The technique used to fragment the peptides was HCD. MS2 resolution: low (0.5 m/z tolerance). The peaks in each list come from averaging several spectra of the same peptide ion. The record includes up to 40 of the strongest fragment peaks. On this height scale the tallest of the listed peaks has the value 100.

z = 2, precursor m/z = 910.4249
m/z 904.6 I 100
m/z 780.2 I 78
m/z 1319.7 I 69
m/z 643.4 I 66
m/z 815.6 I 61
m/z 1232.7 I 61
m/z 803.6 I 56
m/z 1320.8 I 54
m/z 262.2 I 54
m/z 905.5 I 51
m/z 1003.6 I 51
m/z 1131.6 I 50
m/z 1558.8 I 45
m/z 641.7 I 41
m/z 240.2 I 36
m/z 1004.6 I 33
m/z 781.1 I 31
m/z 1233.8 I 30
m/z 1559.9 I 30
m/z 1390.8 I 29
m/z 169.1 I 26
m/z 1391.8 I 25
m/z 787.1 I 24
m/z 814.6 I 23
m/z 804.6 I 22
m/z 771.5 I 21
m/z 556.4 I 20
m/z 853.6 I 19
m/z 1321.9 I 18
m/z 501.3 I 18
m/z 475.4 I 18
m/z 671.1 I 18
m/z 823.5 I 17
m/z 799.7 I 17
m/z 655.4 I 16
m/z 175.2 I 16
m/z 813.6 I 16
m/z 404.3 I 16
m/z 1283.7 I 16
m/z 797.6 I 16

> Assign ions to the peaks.
175.2 = y1 +R; 404.3 = y4 +AAS; 475.4 = y5 +A; 643.4 = y7 +PA; 803.6 = y8 +C(cam); 904.6 = y9 +T; 1003.6 = y10 +V; 1131.6 = y11 +Q; 1232.7 = y12 +T; 1319.7 = y13 +S; 1390.8 = y14 +A; 1558.8 = y16 +PA; 780.2 = y16^2+; 501.3 = b5; 262.2 = b2 or y2; 804.6 = y8 isotope; 905.5 = y9 isotope; 1004.6 = y10 isotope; 1233.8 = y12 isotope; 1320.8 = y13 isotope; 1391.8 = y14 isotope; 1559.9 = y16 isotope

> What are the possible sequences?
TC(cam)PAASTQVTC(cam)PAAAASR (very high, 99%)

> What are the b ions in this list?
b5.

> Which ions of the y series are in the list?
y1, y4, y5, y7, y8, y9, y10, y11, y12, y13, y14 and y16.

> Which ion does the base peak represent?
Peak at m/z 904.6, assigned y9: the last 9 residues (TCPAAAASR), charge 1+.

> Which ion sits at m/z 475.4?
The peak at m/z 475.4 is y5: the last 5 residues (AAASR), charge 1+.